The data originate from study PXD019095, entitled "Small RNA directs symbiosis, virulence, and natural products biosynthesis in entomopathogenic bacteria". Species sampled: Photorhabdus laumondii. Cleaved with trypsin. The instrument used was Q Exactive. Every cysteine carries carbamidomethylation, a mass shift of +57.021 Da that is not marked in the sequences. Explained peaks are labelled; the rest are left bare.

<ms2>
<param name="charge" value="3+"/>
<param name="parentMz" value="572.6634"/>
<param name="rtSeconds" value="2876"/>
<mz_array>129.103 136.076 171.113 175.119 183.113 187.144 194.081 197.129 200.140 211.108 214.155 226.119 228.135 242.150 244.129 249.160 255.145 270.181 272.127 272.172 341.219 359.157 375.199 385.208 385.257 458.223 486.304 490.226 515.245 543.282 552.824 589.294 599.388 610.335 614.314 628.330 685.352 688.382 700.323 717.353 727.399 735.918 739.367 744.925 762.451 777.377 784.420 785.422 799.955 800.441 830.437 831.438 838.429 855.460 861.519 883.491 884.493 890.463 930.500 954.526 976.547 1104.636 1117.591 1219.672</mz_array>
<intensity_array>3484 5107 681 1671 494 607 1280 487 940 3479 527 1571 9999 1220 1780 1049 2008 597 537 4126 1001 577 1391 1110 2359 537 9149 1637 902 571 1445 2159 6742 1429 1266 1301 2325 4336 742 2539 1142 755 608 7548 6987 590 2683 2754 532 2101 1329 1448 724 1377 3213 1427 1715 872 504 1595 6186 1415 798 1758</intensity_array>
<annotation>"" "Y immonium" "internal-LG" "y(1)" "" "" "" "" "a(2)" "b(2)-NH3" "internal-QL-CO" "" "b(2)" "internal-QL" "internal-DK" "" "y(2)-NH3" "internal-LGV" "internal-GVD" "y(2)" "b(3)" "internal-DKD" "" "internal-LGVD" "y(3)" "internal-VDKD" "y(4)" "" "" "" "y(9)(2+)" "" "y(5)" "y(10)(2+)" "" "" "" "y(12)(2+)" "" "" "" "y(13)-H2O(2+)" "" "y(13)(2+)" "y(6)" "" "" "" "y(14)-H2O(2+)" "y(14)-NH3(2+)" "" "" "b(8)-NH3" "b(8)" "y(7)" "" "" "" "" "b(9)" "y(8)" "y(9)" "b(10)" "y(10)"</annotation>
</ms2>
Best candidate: VQLGVDKDVYLTIPR, firm, 99%
Theoretical neutral mass: 1714.9618 Da; Mass error: +3.8 ppm; Share of listed intensity explained: 71%; Bonds covered: 12 of 14; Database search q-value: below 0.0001; Protein's organism: Photorhabdus laumondii; Observed mass: 1714.968 Da; Residues whose order the peaks leave open: V1-Q2, G4-V5
Likely co-fragmented peptide: KGDEIAAVVLQVDAER/3 at m/z 571.64, with y(3) 375.199, y(4) 490.226, b(5) 543.282, y(5) 589.294, b(6) 614.314, b(7) 685.352, y(6) 717.353, b(8) 784.420, y(7) 830.437, b(9) 883.491